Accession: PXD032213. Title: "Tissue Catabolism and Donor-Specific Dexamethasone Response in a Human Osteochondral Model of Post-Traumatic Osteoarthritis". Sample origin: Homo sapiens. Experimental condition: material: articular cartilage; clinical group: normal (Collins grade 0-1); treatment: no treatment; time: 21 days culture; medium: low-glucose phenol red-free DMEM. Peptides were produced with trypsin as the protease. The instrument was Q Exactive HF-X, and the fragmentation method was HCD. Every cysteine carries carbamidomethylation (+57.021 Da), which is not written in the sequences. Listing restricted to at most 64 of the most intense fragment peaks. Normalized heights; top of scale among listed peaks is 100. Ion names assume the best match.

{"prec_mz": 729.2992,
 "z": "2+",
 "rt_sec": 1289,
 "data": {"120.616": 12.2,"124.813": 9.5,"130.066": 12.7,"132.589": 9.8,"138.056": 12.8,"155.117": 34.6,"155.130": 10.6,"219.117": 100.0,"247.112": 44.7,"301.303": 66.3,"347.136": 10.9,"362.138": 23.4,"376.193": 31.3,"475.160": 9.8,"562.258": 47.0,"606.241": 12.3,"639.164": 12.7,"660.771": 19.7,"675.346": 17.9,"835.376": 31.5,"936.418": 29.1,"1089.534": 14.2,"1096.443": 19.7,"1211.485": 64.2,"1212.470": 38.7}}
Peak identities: 219.117 -> a2 | 247.112 -> b2 | 362.138 -> b3 | 376.193 -> y4 | 562.258 -> y6 | 606.241 -> y11²⁺ | 675.346 -> y7 | 835.376 -> y8 | 936.418 -> y9 | 1096.443 -> y10 | 1211.485 -> y11
Putative peptide: M(+15.99)VDCTCLGEGSGR
P(correct): 99%
Other contenders: none close
Calculated monoisotopic mass: 1456.5745 Da; Mass error: +6.4 ppm; Source protein: Fibronectin (FN1, P02751); Location: 210-222; Precursor neutral mass: 1456.584 Da